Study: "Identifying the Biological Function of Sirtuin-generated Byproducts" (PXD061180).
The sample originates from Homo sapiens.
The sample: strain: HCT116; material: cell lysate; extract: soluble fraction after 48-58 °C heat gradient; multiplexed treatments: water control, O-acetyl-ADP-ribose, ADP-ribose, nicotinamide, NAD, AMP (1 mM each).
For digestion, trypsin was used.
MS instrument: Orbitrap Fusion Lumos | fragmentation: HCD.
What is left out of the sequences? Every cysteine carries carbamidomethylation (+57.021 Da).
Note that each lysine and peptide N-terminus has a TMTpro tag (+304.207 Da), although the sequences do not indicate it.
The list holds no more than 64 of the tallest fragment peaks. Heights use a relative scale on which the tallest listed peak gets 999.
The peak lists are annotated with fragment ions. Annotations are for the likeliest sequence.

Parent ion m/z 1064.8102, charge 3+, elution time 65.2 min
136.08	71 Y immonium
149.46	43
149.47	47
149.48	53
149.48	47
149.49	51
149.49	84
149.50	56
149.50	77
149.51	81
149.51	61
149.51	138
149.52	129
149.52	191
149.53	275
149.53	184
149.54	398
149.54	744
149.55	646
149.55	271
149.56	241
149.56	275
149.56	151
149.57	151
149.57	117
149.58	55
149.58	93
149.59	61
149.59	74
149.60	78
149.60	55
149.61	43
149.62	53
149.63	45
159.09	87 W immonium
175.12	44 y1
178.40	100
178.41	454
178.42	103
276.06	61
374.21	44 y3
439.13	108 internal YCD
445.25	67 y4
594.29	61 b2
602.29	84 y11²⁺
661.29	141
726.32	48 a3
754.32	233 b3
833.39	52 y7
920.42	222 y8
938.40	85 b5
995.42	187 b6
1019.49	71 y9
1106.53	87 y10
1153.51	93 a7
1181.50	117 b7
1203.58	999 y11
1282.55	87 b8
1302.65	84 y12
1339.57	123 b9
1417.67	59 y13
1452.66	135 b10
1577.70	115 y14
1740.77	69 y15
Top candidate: CECPSGWTGLYCDVPSVSCEVAAQR
Confidence: near certain
Could also be: -
Mods: only the fixed ones
Calculated monoisotopic mass: 3191.4105 Da
Error: -0.5 ppm
Matched intensity: 37%
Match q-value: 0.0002
Species: Homo sapiens
Observed mass: 3191.409 Da
Order not fixed by the main ion series: C1-E2, P4-S5, C19-V21, A23-Q24